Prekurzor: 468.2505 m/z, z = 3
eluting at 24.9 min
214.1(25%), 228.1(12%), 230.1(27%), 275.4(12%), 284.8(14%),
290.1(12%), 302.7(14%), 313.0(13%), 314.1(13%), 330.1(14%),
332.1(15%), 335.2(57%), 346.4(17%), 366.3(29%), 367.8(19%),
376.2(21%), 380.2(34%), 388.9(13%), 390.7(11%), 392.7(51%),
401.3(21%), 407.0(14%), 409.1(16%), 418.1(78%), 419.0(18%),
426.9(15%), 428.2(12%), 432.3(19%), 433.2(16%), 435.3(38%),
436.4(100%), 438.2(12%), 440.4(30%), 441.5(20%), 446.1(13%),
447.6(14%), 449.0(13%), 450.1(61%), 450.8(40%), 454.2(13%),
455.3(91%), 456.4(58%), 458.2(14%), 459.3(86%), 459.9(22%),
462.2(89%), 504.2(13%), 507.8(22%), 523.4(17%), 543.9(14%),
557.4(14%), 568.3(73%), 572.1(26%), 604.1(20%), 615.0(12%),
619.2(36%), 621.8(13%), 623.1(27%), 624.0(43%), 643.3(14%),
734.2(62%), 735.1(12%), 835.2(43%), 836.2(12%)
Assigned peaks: 228.1 = b2^2; 284.8 = b3^2; 290.1 = y2; 335.2 = b4^2; 367.8 = y6^2; 392.7 = b5^2; 418.1 = y7^2; 438.2 = b2-NH3; 450.1 = b6^2; 455.3 = b2; 462.2 = precursor-H2O^3; 504.2 = y4; 507.8 = b7^2; 523.4 = y9^2; 557.4 = b8^2; 568.3 = b3; 615.0 = b9^2; 619.2 = y5; 734.2 = y6; 735.1 = y6 iso1; 835.2 = y7; 836.2 = y7 iso1
Peptide call: K[TMT6plex]PITDDDVDR, probability 0.85 / [TMT6plex]-KPITDDDVDR, probability 0.10
Modified residues: a TMT 6/10/11-plex tag on K1 | Molecular formula: C56[13C]4H100N15[15N]O22 | Calculated mass: 1401.7303 Da | Explained intensity: 45% | Backbone bonds with an ion: 9 of 9 | Order taken from the database: none

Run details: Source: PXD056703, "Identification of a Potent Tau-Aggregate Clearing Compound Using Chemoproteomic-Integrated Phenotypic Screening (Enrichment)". This one is from Homo sapiens. Digest: trypsin. Fragmentation: CID; instrument: Orbitrap Fusion Lumos. Fragment tolerance: 0.5 m/z.